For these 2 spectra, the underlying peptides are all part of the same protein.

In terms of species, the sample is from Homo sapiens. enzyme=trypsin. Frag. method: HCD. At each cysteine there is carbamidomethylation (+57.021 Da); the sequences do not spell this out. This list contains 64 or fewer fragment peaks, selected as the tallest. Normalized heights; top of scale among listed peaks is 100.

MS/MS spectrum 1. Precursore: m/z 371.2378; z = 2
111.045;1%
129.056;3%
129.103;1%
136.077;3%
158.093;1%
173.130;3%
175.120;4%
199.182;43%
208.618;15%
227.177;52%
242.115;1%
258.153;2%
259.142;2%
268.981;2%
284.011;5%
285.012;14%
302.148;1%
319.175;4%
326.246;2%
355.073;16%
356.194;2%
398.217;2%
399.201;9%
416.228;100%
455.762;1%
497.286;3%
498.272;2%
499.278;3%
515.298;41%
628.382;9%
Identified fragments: y1-NH3 = 158.093 | y1 = 175.120 | a2 = 199.182 | y4^2+ = 208.618 | b2 = 227.177 | internal-PGS = 242.115 | y5^2+ = 258.153 | y3-NH3 = 302.148 | y3 = 319.175 | b3 = 326.246 | y4-H2O = 398.217 | y4-NH3 = 399.201 | y4 = 416.228 | y5-H2O = 497.286 | y5-NH3 = 498.272 | y5 = 515.298 | y6 = 628.382
Call: LLVPGSR [99%]

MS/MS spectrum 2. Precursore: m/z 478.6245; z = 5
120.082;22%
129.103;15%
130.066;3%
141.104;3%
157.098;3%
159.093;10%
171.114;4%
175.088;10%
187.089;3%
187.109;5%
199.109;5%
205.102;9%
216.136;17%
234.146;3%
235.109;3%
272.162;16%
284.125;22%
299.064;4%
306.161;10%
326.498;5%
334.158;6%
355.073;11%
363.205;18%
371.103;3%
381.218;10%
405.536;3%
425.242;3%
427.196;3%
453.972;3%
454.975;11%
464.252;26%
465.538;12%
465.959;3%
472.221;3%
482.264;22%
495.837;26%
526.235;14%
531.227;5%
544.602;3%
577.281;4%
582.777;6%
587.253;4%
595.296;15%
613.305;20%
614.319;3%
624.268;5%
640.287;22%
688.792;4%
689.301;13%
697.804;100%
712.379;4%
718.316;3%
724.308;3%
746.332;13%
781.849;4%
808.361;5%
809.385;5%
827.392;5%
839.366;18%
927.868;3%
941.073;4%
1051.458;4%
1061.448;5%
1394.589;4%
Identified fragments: immonium F = 120.082 | y1-H2O = 129.103 | immonium W = 159.093 | internal-GL = 171.114 | y2-H2O = 216.136 | y2 = 234.146 | internal-FS = 235.109 | internal-DPA = 284.125 | a2 = 306.161 | b2 = 334.158 | y3-H2O = 363.205 | y3 = 381.218 | b10^3+ = 427.196 | y4-H2O = 464.252 | b11^3+ = 465.538 | internal-WGLD = 472.221 | y4 = 482.264 | b8^2+ = 526.235 | b9^2+ = 582.777 | y5-H2O = 595.296 | y5 = 613.305 | b10^2+ = 640.287 | b11-H2O^2+ = 688.792 | b11^2+ = 697.804 | y6 = 712.379 | b12^2+ = 746.332 | b13^2+ = 781.849 | b6 = 808.361 | y7-H2O = 809.385 | y7 = 827.392 | b14^2+ = 839.366 | b8 = 1051.458 | b11 = 1394.589
Call: FWAHEHWGLDDPADVMTFSK [99%]

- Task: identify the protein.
  4-aminobutyrate aminotransferase, mitochondrial (ABAT, P80404).

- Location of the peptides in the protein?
  LLVPGSR (20-26), FWAHEHWGLDDPADVMTFSK (338-357).

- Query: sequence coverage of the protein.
  That is 27 of 500 residues, so 5%.